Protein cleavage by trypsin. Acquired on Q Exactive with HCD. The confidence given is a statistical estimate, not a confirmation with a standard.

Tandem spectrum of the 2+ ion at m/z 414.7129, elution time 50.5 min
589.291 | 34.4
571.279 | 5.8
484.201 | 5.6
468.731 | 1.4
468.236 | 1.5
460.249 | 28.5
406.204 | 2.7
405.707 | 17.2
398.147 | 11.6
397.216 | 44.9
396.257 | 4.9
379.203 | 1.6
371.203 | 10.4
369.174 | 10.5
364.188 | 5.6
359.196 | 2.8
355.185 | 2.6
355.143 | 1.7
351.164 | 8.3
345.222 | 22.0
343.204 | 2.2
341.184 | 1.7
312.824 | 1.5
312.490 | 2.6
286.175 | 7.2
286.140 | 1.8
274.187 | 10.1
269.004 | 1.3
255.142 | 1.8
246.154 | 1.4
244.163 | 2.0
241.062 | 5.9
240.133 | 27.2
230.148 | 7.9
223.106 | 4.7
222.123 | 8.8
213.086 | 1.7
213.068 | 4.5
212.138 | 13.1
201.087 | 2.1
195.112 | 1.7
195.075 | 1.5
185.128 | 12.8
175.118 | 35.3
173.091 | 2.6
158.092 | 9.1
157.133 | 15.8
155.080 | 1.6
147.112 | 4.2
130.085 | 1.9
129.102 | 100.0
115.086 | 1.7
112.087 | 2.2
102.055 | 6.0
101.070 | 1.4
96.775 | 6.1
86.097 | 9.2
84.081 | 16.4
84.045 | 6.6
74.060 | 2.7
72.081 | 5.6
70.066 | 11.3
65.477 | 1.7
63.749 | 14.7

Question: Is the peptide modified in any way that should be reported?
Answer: Yes, it is modified: cyclisation to pyroglutamate on the N-terminus.

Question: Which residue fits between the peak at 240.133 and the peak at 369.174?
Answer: The two peaks differ by 129.041; this matches glutamate (E), residue mass 129.043.

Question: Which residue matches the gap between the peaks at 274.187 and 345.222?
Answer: The gap comes to 71.035. The residue that fits is alanine (A), residue mass 71.037.

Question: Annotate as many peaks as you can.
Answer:
- 175.118: y1 +R
- 274.187: y2 +V
- 345.222: y3 +A
- 460.249: y4 +D
- 589.291: y5 +E
- 359.196: y6²⁺ +K
- 240.133: b2 +[-17.0265]-QK
- 369.174: b3 +E
- 484.201: b4 +D
- 158.092: y1-NH3
- 571.279: y5-H2O
- 286.140: y5-H2O²⁺
- 222.123: b2-H2O
- 223.106: b2-NH3
- 351.164: b3-H2O
- 84.045: a1
- 212.138: a2
- 341.184: a3
- 405.707: precursor-H2O²⁺
- 72.081: imm. V
- 84.081: imm. K-NH3
- 101.070: imm. Q
- 102.055: imm. E
- 112.087: imm. R-NH3

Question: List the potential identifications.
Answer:
#1 [-17.0265]-QKEDAVR: 0.99

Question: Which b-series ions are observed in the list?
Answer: b2, b3 and b4.

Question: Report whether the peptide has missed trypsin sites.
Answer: Total missed: 1 (after K2).